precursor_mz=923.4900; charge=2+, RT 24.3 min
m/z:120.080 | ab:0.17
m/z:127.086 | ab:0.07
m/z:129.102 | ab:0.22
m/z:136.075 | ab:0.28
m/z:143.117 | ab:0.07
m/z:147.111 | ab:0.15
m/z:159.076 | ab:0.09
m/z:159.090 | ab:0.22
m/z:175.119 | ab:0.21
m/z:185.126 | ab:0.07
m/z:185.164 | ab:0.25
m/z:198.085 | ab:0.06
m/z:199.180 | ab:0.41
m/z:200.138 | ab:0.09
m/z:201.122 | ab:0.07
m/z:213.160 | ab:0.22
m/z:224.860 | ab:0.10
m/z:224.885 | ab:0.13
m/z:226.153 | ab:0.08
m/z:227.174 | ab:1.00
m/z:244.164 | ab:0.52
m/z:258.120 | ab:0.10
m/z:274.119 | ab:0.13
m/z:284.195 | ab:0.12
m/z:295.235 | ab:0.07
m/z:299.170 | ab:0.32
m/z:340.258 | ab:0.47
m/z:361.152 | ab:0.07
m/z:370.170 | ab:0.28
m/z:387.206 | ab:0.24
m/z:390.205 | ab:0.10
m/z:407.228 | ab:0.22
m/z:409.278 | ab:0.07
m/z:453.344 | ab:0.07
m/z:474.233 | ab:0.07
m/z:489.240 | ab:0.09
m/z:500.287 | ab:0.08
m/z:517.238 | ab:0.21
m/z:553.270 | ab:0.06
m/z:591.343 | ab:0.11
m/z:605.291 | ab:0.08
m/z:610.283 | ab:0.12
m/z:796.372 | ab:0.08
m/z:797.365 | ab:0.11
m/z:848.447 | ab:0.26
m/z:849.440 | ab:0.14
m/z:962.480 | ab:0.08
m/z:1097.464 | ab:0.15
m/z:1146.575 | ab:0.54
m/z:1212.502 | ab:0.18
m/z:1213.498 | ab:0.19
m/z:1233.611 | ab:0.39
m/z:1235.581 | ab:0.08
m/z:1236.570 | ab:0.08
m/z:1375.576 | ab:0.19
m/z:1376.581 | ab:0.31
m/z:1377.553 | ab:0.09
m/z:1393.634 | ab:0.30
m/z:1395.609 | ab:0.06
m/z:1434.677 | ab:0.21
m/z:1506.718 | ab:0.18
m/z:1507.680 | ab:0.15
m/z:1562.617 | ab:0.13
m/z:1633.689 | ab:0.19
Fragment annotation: y1 147.111, y2 244.164, y3 407.228, y8 848.447, y11 1146.575, y12 1233.611, y13 1393.634, y14 1506.718, b2 227.174, b3 340.258, b4 453.344, y1-H2O 129.102, y2-H2O 226.153, y3-NH3 390.205, a2 199.180, int TG 159.076, int LC[+57.0215] 274.119, int LC[+57.0215]S 361.152, int NPTG 370.170, int ILC[+57.0215] 387.206, int ILC[+57.0215]S 474.233, int LILC[+57.0215] 500.287, int PTGSVY 605.291, imm. Y 136.075
What it could be:
1) LLILC[+57.0215]SPSNPTGSVYPK: 99%
Modified residues: carbamidomethylation on C5; Chemical formula: C83H136N20O25S; Share of listed intensity explained: 53%; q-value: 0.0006

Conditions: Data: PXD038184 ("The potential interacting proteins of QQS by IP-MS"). Biological source: Arabidopsis thaliana. The sample: material: anthers; time: flower stage 12-15; extract: immunoprecipitate. Protein cleavage by trypsin. Instrument: LTQ, HCD.